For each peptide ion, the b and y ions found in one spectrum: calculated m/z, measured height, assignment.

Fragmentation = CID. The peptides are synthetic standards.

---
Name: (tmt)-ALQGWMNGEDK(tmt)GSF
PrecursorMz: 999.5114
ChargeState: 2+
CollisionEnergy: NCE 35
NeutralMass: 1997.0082
Mz: [301.207,414.291,542.350,599.371,667.398,700.329,728.840,782.425,785.451,792.869,844.945,849.411,873.456,911.467,916.491,968.489,1030.534,1082.532,1087.556,1213.572,1216.598,1331.625,1399.651,1456.673,1584.731,1697.815]
RelativeIntensity: [6,9,19,11,57,2,2,15,20,2,46,4,11,19,26,100,9,13,4,11,7,39,6,19,4,6]
assignment: ["b1","b2","b3","b4","y4","y10^2+","y11^2+","y5","b5","y12^2+","b11^2+","y13^2+","b12^2+","y6","b6","y7","b7","y8","b8","y9","b9","b10","y10","y11","y12","y13"]

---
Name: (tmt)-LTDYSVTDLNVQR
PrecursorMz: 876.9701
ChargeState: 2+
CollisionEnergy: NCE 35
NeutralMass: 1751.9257
Mz: [343.254,402.246,444.302,516.289,559.329,629.373,722.392,744.400,809.424,845.448,908.493,944.516,1009.540,1031.548,1124.567,1194.611,1237.651,1309.638,1351.694,1410.686,1450.763,1578.821]
RelativeIntensity: [11,2,9,3,82,100,12,6,18,33,13,7,4,15,73,77,9,9,6,21,5,8]
assignment: ["b1","y3","b2","y4","b3","y5","b4","y6","b5","y7","b6","y8","b7","y9","b8","y10","b9","y11","b10","y12","b11","b12"]

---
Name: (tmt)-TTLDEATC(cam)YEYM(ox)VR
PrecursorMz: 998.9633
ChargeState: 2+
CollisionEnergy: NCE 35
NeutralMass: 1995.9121
Mz: [331.218,432.266,518.715,545.350,584.286,660.377,713.329,783.334,789.419,833.858,860.456,876.392,961.504,1036.423,1121.535,1137.470,1208.507,1284.598,1337.550,1413.641,1452.577,1565.661,1576.704,1666.709,1723.739,1822.808]
RelativeIntensity: [5,10,1,12,11,100,3,4,30,3,19,10,18,7,8,9,17,7,47,28,11,4,6,6,3,10]
assignment: ["b1","b2","y7^2+","b3","y4","b4","y5","y12^2+","b5","y13^2+","b6","y6","b7","y7","b8","y8","y9","b9","y10","b10","y11","y12","b11","y13","b12","b13"]

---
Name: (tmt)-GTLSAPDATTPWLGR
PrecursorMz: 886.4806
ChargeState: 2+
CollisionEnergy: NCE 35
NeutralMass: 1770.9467
Mz: [287.192,345.224,388.239,501.323,531.304,557.288,588.355,628.357,659.393,692.865,729.404,743.388,756.445,830.452,871.472,901.489,942.509,1016.516,1043.557,1113.569,1144.605,1184.606,1241.657,1271.638,1384.722,1427.737,1485.770,1540.821,1597.842]
RelativeIntensity: [4,3,13,20,3,1,43,21,44,1,8,2,2,10,89,100,7,4,9,64,22,19,3,24,9,3,4,2,3]
assignment: ["b1","y3","b2","b3","y4","y10^2+","b4","y5","b5","y13^2+","y6","y14^2+","b6","y7","b7","y8","b8","y9","b9","y10","b10","y11","b11","y12","y13","b12","y14","b13","b14"]

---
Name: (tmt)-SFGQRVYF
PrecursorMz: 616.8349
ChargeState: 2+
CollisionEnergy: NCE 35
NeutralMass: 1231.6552
Mz: [317.202,329.150,385.203,403.230,452.764,458.737,464.271,521.292,534.295,584.319,649.351,712.378,769.399,805.452,904.520,916.468,1067.583]
RelativeIntensity: [11,14,2,69,34,2,18,16,100,11,13,2,15,2,3,20,2]
assignment: ["b1","y2","y6^2+","b5^2+","b6^2+","y7^2+","b2","b3","b7^2+","y4","b4","y5","y6","b5","b6","y7","b7"]

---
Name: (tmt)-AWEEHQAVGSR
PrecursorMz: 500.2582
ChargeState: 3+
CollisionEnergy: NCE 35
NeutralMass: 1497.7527
Mz: [175.119,262.151,301.207,309.172,319.172,377.701,418.241,441.719,442.223,487.287,489.278,505.748,506.744,541.267,590.801,599.784,616.329,617.337,619.312,662.828,745.372,754.395,882.431,883.438]
RelativeIntensity: [3,2,5,2,23,37,42,55,75,13,80,48,50,27,8,8,76,100,10,5,60,5,14,8]
assignment: ["y1","y2","b1","y6^2+","y3","y7^2+","y4","b5^2+","y8^2+","b2","y5","b6^2+","y9^2+","b7^2+","b8^2+","y10^2+","b3","y6","b9^2+","b10^2+","b4","y7","b5","y8"]

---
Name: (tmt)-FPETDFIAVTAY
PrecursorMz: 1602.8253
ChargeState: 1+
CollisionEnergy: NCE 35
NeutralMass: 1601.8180
Mz: [603.334,704.382,819.409,966.477,1079.561,1150.598,1226.594,1249.667,1350.714,1421.751]
RelativeIntensity: [4,2,42,27,45,66,4,100,31,25]
assignment: ["b3","b4","b5","b6","b7","b8","y11","b9","b10","b11"]

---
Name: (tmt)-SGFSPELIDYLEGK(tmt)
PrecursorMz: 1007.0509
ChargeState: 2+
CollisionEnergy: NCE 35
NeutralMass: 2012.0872
Mz: [317.202,374.224,376.276,433.297,521.292,533.803,562.340,590.345,608.324,654.866,675.424,703.392,705.377,746.908,820.443,834.419,838.487,848.953,947.504,953.514,1060.588,1066.598,1175.615,1179.682,1308.725,1338.678,1405.778,1451.762,1492.810,1580.805,1637.826,1639.878,1696.900]
RelativeIntensity: [4,8,34,35,20,3,20,6,32,6,18,3,7,11,11,39,100,12,52,96,25,21,72,24,4,13,47,15,23,15,8,4,6]
assignment: ["b1","b2","y1","y2","b3","y7^2+","y3","y8^2+","b4","y9^2+","y4","y10^2+","b5","y11^2+","y12^2+","b6","y5","y13^2+","b7","y6","b8","y7","b9","y8","y9","b10","y10","b11","y11","b12","b13","y12","y13"]

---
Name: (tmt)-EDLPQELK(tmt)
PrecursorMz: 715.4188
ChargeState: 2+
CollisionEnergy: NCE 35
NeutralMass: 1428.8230
Mz: [359.213,376.276,474.240,489.360,587.324,618.402,684.377,746.461,812.435,843.514,941.478,956.598,1054.562,1071.625]
RelativeIntensity: [9,16,100,22,44,7,2,4,6,82,21,70,14,12]
assignment: ["b1","y1","b2","y2","b3","y3","b4","y4","b5","y5","b6","y6","b7","y7"]

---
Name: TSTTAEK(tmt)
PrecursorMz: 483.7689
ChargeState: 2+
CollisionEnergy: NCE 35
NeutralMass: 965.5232
Mz: [189.087,290.135,339.205,376.276,389.729,391.182,433.245,462.219,505.318,576.355,591.262,677.403,778.451]
RelativeIntensity: [3,2,2,52,43,11,3,36,100,40,15,25,9]
assignment: ["b2","b3","y4^2+","y1","y5^2+","b4","y6^2+","b5","y2","y3","b6","y4","y5"]

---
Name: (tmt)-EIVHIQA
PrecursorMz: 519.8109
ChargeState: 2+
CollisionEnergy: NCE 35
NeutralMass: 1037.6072
Mz: [218.114,331.198,340.708,354.716,411.258,468.257,472.297,475.287,571.365,680.409,708.424,821.508]
RelativeIntensity: [6,6,3,53,16,3,3,100,19,2,33,29]
assignment: ["y2","y3","y6^2+","b4^2+","b5^2+","y4","b2","b6^2+","b3","y6","b4","b5"]